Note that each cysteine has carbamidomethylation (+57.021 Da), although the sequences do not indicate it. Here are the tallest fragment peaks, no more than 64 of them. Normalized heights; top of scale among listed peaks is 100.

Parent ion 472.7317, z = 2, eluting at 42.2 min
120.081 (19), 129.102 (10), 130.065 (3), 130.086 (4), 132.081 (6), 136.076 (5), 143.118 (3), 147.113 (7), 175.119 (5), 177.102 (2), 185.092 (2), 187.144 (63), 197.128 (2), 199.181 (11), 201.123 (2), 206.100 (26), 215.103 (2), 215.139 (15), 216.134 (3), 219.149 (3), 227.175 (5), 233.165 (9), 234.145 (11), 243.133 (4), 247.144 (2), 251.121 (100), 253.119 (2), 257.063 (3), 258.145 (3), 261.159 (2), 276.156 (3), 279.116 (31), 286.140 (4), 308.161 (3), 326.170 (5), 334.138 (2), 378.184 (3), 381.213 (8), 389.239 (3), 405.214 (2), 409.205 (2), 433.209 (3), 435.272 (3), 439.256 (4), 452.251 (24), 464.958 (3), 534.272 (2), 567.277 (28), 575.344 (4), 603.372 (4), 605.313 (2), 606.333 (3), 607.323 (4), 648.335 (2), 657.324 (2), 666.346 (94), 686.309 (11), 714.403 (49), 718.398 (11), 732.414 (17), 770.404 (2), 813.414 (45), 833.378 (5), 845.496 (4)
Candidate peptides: {"MFVDAFSK": "confident, 99%"}
PTMs: none
Elemental formula: C44H65N9O12S
Precursor mass error: +1.6 ppm
Matched intensity: 56%
Backbone bonds with an ion: 7 of 7
Measured neutral mass: 943.449 Da
Residues whose order the peaks leave open: none
Assigned peaks:
120.081 19 imm F
129.102 10 y1-H2O
130.065 3 none
130.086 4 y1-NH3
132.081 6 none
136.076 5 none
143.118 3 none
147.113 7 y1
175.119 5 none
177.102 2 none
185.092 2 none
187.144 63 none
197.128 2 none
199.181 11 none
201.123 2 none
206.100 26 none
215.103 2 int. VD
215.139 15 none
216.134 3 y2-H2O
219.149 3 int. FV-CO
227.175 5 none
233.165 9 none
234.145 11 y2
243.133 4 none
247.144 2 int. FV
251.121 100 a2
253.119 2 none
257.063 3 none
258.145 3 none
261.159 2 none
276.156 3 none
279.116 31 b2
286.140 4 int. VDA
308.161 3 none
326.170 5 none
334.138 2 int. DAF
378.184 3 b3
381.213 8 y3
389.239 3 none
405.214 2 none
409.205 2 none
433.209 3 int. FVDA
435.272 3 none
439.256 4 none
452.251 24 y4
464.958 3 none
534.272 2 none
567.277 28 y5
575.344 4 none
603.372 4 none
605.313 2 none
606.333 3 none
607.323 4 none
648.335 2 y6-H2O
657.324 2 none
666.346 94 y6
686.309 11 none
714.403 49 none
718.398 11 none
732.414 17 none
770.404 2 none
813.414 45 y7
833.378 5 none
845.496 4 none

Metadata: Source species: Homo sapiens. Acquired with HCD fragmentation.